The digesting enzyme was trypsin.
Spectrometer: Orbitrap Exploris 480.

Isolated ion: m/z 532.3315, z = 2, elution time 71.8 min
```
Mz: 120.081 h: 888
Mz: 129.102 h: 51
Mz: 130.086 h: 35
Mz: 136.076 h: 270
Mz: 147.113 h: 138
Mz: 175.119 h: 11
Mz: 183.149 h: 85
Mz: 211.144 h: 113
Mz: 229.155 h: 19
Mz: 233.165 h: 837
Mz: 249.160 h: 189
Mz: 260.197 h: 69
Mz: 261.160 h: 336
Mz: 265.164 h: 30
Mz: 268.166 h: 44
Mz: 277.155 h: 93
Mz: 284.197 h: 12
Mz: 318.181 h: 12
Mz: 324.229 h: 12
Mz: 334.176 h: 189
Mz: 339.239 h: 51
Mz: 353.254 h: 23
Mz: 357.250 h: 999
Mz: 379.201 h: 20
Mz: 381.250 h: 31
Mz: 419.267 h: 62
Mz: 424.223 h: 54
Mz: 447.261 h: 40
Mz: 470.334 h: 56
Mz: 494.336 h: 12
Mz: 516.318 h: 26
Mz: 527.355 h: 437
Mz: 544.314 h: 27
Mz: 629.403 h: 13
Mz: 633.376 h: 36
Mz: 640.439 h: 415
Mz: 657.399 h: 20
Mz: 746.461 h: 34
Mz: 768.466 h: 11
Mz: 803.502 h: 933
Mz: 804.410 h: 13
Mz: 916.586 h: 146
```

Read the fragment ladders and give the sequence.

Precursor (2+) at m/z 532.3315: neutral mass 1062.648 Da.

y ions read from the C-terminal end; the starting point is water plus a proton (19.018):
y1 147.113: +128.095 = K
y2 260.197: +113.084 = L/I
y3 357.250: +97.053 = P
y4 470.334: +113.084 = L/I
y5 527.355: +57.021 = G
y6 640.439: +113.084 = L/I
y7 803.502: +163.063 = Y
y8 916.586: +113.084 = L/I
The last y ion falls 147.07 short of MH+, which corresponds to F

b series, N-terminal end first, starting from the mass of a proton (1.007):
b2 261.160: +260.153 = maybe F + L/I; order not shown
b3 424.223: +163.063 = Y

Result: FLYIGLPLK, 1062.648 Da (calculated). Telling L from I takes more than these masses.

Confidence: firm
Ion assignments: 147.113: y1 | 260.197: y2 | 357.250: y3 | 470.334: y4 | 527.355: y5 | 640.439: y6 | 803.502: y7 | 916.586: y8 | 261.160: b2 | 424.223: b3 | 129.102: y1-18 | 130.086: y1-17 | 339.239: y3-18 | 233.165: a2 | 183.149: int(LP-28) | 211.144: int(LP) | 249.160: int(LY-28) | 268.166: int(GLP) | 277.155: int(LY) | 284.197: int(IGL) | 324.229: int(LPL) | 334.176: int(YIG) | 381.250: int(IGLP) | 447.261: int(LYIG) | 120.081: imm. F | 136.076: imm. Y